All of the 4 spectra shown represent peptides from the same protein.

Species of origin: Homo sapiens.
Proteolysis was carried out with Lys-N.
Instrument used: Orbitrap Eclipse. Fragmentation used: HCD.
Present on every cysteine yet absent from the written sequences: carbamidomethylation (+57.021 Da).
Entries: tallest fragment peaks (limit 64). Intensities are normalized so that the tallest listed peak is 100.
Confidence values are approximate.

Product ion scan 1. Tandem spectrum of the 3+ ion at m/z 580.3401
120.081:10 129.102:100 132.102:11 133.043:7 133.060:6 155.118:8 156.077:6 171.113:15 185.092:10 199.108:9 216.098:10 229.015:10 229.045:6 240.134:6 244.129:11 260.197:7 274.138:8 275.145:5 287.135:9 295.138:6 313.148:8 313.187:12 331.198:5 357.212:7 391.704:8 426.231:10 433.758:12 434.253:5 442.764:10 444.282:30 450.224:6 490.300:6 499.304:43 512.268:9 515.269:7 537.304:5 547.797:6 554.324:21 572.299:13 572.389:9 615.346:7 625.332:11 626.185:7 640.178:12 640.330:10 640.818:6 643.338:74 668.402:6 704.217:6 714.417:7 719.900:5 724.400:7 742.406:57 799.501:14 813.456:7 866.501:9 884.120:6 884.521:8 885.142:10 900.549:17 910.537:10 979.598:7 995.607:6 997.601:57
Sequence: KDLASGAVPTNLKPSKI (prob. 99%)
Matched peaks: {"132.102": "y1", "260.197": "y2", "444.282": "y4", "799.501": "y7", "900.549": "y8", "997.601": "y9", "499.304": "y9^2", "244.129": "b2", "357.212": "b3", "572.299": "b6", "643.338": "b7", "742.406": "b8", "979.598": "y9-H2O", "490.300": "y9-H2O^2", "625.332": "b7-H2O", "724.400": "b8-H2O", "615.346": "a7", "714.417": "a8", "171.113": "int. AV", "185.092": "int. PS", "199.108": "int. PT", "216.098": "int. TN", "287.135": "int. ASGA", "295.138": "int. PTN-H2O", "313.148": "int. PTN", "313.187": "int. KPS", "426.231": "int. PTNL"}

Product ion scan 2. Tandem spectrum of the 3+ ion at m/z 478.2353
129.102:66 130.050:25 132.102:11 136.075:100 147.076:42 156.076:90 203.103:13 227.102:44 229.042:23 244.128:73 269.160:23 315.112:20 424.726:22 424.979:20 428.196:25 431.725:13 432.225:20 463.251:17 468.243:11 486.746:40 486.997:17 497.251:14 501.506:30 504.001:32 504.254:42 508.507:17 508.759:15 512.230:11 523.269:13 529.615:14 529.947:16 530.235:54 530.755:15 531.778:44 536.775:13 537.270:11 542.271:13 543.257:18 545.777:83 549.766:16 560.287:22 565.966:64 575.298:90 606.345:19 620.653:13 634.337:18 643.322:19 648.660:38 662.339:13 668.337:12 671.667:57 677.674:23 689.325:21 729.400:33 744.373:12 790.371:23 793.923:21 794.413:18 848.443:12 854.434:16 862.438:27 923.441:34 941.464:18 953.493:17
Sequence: KSPCGLTEQYLH (prob. 99%)
Matched peaks: {"156.076": "y1", "269.160": "y2", "432.225": "y3", "560.287": "y4", "689.325": "y5", "790.371": "y6", "530.235": "b5", "643.322": "b6", "744.373": "b7", "542.271": "y4-H2O", "543.257": "y4-NH3", "512.230": "b5-H2O", "315.112": "int. PCG", "428.196": "int. PCGL", "136.075": "immonium Y"}

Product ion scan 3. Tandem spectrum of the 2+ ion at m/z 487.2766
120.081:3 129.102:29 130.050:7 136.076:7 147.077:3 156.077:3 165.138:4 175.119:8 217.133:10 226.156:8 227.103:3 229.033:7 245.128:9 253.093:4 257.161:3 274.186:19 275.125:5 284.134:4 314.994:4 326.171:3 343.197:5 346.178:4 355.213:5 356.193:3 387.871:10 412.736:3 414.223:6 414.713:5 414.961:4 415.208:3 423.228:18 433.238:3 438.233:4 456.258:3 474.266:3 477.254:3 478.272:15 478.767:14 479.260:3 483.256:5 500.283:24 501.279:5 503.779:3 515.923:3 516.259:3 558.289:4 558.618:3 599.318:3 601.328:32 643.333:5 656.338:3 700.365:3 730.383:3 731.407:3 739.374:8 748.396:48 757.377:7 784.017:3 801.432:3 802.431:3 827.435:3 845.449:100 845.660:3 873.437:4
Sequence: KPFTPEVR (prob. 99%)
Matched peaks: {"175.119": "y1", "274.186": "y2", "500.283": "y4", "601.328": "y5", "748.396": "y6", "845.449": "y7", "423.228": "y7^2", "226.156": "b2", "474.266": "b4", "700.365": "b6", "257.161": "y2-NH3", "483.256": "y4-NH3", "730.383": "y6-H2O", "827.435": "y7-H2O", "414.223": "y7-H2O^2", "414.713": "y7-NH3^2", "355.213": "b3-H2O", "356.193": "b3-NH3", "456.258": "b4-H2O", "478.272": "precursor-H2O^2", "478.767": "precursor-NH3^2", "217.133": "int. PF-CO", "227.103": "int. PE", "245.128": "int. PF", "326.171": "int. PEV", "346.178": "int. PFT", "120.081": "immonium F"}

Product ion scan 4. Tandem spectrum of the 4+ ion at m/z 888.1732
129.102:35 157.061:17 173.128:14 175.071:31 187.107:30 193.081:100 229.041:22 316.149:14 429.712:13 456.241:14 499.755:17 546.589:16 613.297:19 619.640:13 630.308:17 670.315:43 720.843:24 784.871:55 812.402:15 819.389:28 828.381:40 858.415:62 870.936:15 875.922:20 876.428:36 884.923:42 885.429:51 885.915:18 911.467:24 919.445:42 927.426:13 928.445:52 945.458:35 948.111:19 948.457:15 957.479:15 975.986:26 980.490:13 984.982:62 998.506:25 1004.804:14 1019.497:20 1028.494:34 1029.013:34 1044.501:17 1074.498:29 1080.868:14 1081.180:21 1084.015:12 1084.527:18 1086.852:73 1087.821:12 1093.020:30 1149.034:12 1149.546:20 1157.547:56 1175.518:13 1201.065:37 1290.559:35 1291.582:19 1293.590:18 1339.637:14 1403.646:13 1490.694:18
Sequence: KDRWPEVSPEDTQSLSLSEESPSKETSLDVSS (prob. 99%)
Matched peaks: {"193.081": "y2", "1149.546": "y11", "812.402": "b6", "911.467": "b7", "456.241": "b7^2", "998.506": "b8", "499.755": "b8^2", "1339.637": "b11", "670.315": "b11^2", "720.843": "b12^2", "784.871": "b13^2", "828.381": "b14^2", "884.923": "b15^2", "928.445": "b16^2", "984.982": "b17^2", "1028.494": "b18^2", "1093.020": "b19^2", "1157.547": "b20^2", "1201.065": "b21^2", "948.111": "b25^3", "1086.852": "b29^3", "175.071": "y2-H2O", "819.389": "y8-H2O", "948.457": "y9-NH3", "980.490": "b8-H2O", "875.922": "b15-H2O^2", "876.428": "b15-NH3^2", "919.445": "b16-H2O^2", "975.986": "b17-H2O^2", "1019.497": "b18-H2O^2", "1084.015": "b19-H2O^2", "1084.527": "b19-NH3^2", "1149.034": "b20-NH3^2", "187.107": "int. VS", "316.149": "int. EVS", "630.308": "int. PSKETS", "885.429": "b15^2 iso1"}

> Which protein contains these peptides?
Microtubule-associated protein 1A (MAP1A, P78559).